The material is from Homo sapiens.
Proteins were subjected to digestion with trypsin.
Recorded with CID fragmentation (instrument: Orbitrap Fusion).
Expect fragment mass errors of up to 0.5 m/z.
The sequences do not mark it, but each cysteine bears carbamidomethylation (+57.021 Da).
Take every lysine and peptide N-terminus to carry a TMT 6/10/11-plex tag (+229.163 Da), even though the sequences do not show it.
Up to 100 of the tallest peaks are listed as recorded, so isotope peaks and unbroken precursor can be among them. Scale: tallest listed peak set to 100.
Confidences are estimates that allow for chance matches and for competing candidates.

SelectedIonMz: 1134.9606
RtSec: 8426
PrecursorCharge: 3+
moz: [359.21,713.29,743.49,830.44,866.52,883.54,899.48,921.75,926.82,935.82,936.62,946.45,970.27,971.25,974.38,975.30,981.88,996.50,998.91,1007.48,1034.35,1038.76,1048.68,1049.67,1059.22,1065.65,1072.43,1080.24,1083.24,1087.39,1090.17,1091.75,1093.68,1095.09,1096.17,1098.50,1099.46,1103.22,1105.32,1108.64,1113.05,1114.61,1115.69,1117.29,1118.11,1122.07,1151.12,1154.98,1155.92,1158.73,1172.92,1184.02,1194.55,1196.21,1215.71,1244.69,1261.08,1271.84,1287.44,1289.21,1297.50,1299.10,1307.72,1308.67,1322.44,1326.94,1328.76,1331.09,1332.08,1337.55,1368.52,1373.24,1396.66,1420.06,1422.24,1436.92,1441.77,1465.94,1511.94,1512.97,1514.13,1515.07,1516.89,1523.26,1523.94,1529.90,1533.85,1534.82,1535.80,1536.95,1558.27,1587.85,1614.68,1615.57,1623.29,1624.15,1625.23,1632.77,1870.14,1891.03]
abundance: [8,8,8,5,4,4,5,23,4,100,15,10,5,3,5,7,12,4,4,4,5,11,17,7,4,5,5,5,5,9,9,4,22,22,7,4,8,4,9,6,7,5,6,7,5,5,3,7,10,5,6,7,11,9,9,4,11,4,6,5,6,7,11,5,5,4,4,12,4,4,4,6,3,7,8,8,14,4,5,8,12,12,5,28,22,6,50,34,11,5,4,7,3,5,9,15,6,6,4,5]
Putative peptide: EPTGESSGLQLLAKPELTPLGIFYNNR (0.99)
Modified residues: only the fixed ones; Explained intensity: 50%; From protein: Cell surface hyaluronidase CEMIP2 (CEMIP2, Q9UHN6); Protein's organism: Homo sapiens; Order not shown by the fragments: P2-E5, S7-G8, P15-E16, F23-R27
Ion assignments: 359.21 b1+, 713.29 y5+, 743.49 b5+, 830.44 b6+, 883.54 y7+, 899.48 b7-H2O+, 935.82 b14++, 946.45 a8+ or y14++, 974.38 b8+, 981.88 y15++, 996.50 y8+, 1048.68 b16++, 1093.68 y9+, 1095.09 y17++, 1105.32 b17++, 1155.92 b18++, 1158.73 y18++, 1194.55 y10+, 1261.08 b20++, 1287.44 y21++, 1289.21 b21++, 1307.72 y11+, 1308.67 y11+ iso1, 1328.76 b11+, 1331.09 y22++, 1441.77 b12+, 1523.26 y26++, 1533.85 y13+, 1534.82 y13+ iso1, 1870.14 b14+, 1891.03 y14+